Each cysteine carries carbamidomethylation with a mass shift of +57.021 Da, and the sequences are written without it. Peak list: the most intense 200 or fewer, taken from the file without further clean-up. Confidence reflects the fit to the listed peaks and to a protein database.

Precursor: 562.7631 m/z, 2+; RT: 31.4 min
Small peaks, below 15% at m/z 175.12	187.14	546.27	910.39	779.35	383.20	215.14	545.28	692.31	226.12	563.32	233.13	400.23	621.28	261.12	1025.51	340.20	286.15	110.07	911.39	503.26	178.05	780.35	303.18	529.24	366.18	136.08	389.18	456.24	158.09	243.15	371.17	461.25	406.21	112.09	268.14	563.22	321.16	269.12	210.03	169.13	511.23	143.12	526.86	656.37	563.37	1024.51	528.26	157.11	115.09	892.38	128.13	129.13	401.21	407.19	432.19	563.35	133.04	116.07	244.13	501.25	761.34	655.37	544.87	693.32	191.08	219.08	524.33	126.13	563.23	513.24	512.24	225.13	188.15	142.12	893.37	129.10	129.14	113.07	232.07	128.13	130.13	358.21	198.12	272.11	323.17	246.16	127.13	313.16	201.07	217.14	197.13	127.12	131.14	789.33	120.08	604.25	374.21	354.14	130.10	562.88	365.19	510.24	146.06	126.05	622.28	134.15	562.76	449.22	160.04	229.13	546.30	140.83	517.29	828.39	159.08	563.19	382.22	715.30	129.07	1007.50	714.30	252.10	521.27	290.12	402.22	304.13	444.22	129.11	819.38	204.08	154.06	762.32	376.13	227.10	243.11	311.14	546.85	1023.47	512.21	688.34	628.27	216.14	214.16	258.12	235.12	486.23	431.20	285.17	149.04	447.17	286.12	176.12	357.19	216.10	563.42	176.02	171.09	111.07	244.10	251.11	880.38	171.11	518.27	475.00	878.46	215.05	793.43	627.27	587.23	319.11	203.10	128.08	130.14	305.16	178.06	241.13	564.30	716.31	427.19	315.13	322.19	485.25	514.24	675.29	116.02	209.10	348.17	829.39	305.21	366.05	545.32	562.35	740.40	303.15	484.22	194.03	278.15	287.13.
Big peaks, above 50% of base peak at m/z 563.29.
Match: TLMSACSQAR
Match probability: 99%
PTMs: only the fixed ones | Calculated mass: 1123.5114 Da | Bonds covered: 9 of 9 | Residues whose order the peaks leave open: none
Annotation: Imm-R-17 112.09, Imm-R 129.11, Imm-C(cam) 133.04, y1-18 157.11, y1-17 158.09, int SA 159.08, y1 175.12, y1 M+1 176.12, a2 187.14, a2 M+1 188.15, int MS-28 191.08, b2-18 197.13, int MS-18 201.07, int AC-28 204.08, b2 215.14, int SQ 216.10, b2 M+1 216.14, int MS 219.08, y2-17 229.13, int AC 232.07, y2 246.16, int SQA-18 269.12, int MSA-18 272.11, int SQA 287.13, int MSA 290.12, y5^2 311.14, int SAC 319.11, y3-17 357.19, y3 374.21, int CSQ 376.13, y4-17 444.22, int ACSQ 447.17, y4 461.25, b5-18 486.23, precursor^2 562.76, y5-17 604.25, y5 621.28, y5 M+1 622.28, y6-17 675.29, y6 692.31, y6 M+1 693.32, y7-18 761.34, y7-17 762.32, y7 779.35, y7 M+1 780.35, y8-18 892.38, y8-17 893.37, y8 910.39, y8 M+1 911.39, y9 1023.47

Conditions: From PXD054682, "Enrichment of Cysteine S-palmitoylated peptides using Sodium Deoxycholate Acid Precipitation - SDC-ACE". The study covers Acyrthosiphon pisum and Mus musculus. Carbonate membrane enrichment, NEM blocking of free cysteines, Lys-C/trypsin digestion, TMTpro labelling, SDC acid precipitation, DTT de-palmitoylation and iodoacetamide alkylation, high-pH RP fractionation into 20 fractions; nanoLC C18, Orbitrap Exploris 480, HCD. Experimental condition: material: tissue membrane protein fraction (pooled TMT mix of six tissues); tmt channels: kidney, heart, brain, liver, brown adipose tissue, white adipose tissue (2 replicates each), tissue mixture; extract: SDC-ACE enriched de-palmitoylated peptides; method: TMTpro labelling, high pH RP fractionation, Orbitrap Exploris 480, HCD; fraction: high pH fraction 02. Cleavage enzyme: trypsin. Tandem mass spectra were obtained by HCD.